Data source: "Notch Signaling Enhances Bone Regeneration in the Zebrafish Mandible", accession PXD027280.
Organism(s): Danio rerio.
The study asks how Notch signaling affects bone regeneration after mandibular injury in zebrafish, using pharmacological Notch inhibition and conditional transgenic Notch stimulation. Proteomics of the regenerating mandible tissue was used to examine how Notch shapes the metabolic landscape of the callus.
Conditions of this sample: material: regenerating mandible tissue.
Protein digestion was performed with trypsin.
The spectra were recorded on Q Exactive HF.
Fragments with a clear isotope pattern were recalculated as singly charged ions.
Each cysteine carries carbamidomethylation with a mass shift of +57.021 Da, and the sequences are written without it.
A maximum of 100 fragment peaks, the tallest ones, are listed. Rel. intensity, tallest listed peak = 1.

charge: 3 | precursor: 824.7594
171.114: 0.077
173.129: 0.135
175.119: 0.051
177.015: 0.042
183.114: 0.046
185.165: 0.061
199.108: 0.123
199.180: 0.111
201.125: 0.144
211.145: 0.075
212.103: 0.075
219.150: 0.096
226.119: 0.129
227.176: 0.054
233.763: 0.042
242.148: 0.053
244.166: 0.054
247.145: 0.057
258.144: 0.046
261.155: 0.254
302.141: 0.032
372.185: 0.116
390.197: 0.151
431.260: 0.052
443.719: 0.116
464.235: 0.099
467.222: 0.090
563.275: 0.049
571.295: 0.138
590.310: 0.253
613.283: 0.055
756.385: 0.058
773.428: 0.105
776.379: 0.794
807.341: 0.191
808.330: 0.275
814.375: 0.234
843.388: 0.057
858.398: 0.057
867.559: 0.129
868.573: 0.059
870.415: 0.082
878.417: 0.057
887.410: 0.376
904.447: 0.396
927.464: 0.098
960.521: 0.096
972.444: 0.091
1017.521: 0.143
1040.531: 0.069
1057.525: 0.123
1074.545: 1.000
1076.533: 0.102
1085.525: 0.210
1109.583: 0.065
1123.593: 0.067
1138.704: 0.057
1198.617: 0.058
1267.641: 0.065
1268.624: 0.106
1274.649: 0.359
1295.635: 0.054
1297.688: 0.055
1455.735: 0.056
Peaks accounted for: 1074.545 [y10]; 776.379 [y7]; 904.447 [y8]; 887.410 [y8-NH3]; 1274.649 [y12]; 261.155 [y2]; 590.310 [y5]; 1085.525 [b11]; 390.197 [y3]; 201.125 [int(LS)]; 1017.521 [y9]; 173.129 [int(LS-CO)]; 1057.525 [y10-NH3]; 199.108 [int(TP)]; 443.719 [y8-H2O^2]; 372.185 [y3-H2O]; 199.180 [int(LL-CO)]; 1268.624 [b13-NH3]; 972.444 [b10]; 467.222 [b6-H2O]; 171.114 [int(LG)]; 1267.641 [b13-H2O]; 1198.617 [b12]; 858.398 [b9]; 1455.735 [b15]; 227.176 [int(LL)]; 242.148 [int(LQ)]; 258.144 [int(SLG)]; 183.114 [int(LS-H2O)]
Sequence: GTPTGAMIENLLSLGLQGESLENK, probable, 90%
Share of listed intensity explained: 65%; Backbone bonds with an ion: 11 of 23; Protein: Synemin (synm, Q1LX72); Protein positions: 639-662; Species: Danio rerio; Observed mass: 2471.256 Da; Order not fixed by the main ion series: G1-E9, S13-L14, G18-E19, S20-L21, N23-K24